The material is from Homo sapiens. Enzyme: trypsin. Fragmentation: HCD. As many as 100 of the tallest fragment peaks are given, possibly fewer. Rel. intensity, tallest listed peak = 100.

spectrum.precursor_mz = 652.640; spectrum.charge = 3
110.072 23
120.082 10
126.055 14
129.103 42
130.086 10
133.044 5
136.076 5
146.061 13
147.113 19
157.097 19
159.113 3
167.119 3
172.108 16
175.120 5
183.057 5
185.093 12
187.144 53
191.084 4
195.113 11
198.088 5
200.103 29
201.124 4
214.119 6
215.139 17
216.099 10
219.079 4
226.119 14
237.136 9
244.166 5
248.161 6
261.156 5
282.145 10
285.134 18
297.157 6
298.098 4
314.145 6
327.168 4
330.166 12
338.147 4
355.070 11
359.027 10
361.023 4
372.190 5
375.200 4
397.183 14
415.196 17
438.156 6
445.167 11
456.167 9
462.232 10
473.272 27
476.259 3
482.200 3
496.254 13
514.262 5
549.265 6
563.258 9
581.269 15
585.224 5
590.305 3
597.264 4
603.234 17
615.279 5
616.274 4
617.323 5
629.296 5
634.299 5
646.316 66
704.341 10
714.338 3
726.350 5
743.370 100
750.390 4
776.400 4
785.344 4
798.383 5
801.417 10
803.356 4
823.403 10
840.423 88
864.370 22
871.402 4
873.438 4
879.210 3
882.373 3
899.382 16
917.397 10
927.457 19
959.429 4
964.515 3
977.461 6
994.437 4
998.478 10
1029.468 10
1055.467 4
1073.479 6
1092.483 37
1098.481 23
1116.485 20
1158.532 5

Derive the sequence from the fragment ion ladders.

The neutral mass is 1954.898 Da for the 3+ precursor at m/z 652.640.

y ions in order from the C-terminus, measured from water plus a proton (19.018):
y1 147.113: +128.095 = K
y2 261.156: +114.043 = N
y3 375.200: +114.044 = N
y4 462.232: +87.032 = S
y5 549.265: +87.033 = S
y6 646.316: +97.051 = P
y7 743.370: +97.054 = P
y8 840.423: +97.053 = P
y9 927.457: +87.034 = S
y10 998.478: +71.021 = A
Mass difference, last y ion to MH+: 957.43 = a gap, not read here

The b series goes from the N-terminus, and its starting value is a proton (1.007):
b2 200.103: +199.096 = a gap (could be A + Q, in either order)
b3 314.145: +114.042 = N
b4 415.196: +101.051 = T
b5 514.262: +99.066 = V
b7 798.383: +284.121 = a gap (could be F + H, in either order)
b9 1029.468: +231.085 = a gap (could be A + C(+57.02), in either order)
b10 1116.485: +87.017 = S

The complement of y 998.478 lies 160.05 from b 798.383: C(+57.02)

What the steps support is (199.096 Da)NTV(284.121 Da)C[Carbamidomethyl]ASPPPSSNNK; they leave the rest open.

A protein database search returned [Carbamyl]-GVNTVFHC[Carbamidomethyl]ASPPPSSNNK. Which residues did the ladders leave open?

Gap 199.096 -> [Carbamyl]-GV (199.096)
Gap 284.121 -> FH (284.127)
Its calculated mass is 1954.896 Da, and the precursor gives 1954.898.

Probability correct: 0.99
Annotation:
110.072 → imm. H
120.082 → imm. F
129.103 → y1-H2O
130.086 → y1-NH3
133.044 → imm. C(cam)
147.113 → y1
157.097 → SP-CO internal
167.119 → PP-CO internal
172.108 → a2
185.093 → SP internal
195.113 → PP internal
198.088 → NT-H2O internal
200.103 → b2
201.124 → TV internal
214.119 → VN internal
216.099 → NT internal
261.156 → y2
282.145 → SPP internal
285.134 → FH internal
298.098 → HC[Carbamidomethyl] internal
314.145 → b3
372.190 → y7(2+)
375.200 → y3
397.183 → b4-H2O
415.196 → b4
445.167 → FHC[Carbamidomethyl] internal
456.167 → HC[Carbamidomethyl]AS internal
462.232 → y4
496.254 → b5-H2O
514.262 → b5
549.265 → y5
597.264 → PPSSNN internal
629.296 → y6-NH3
646.316 → y6
704.341 → b13(2+)
726.350 → y7-NH3
743.370 → y7
798.383 → b7
823.403 → y8-NH3
840.423 → y8
927.457 → y9
998.478 → y10
1029.468 → b9
1098.481 → b10-H2O
1116.485 → b10
1158.532 → y11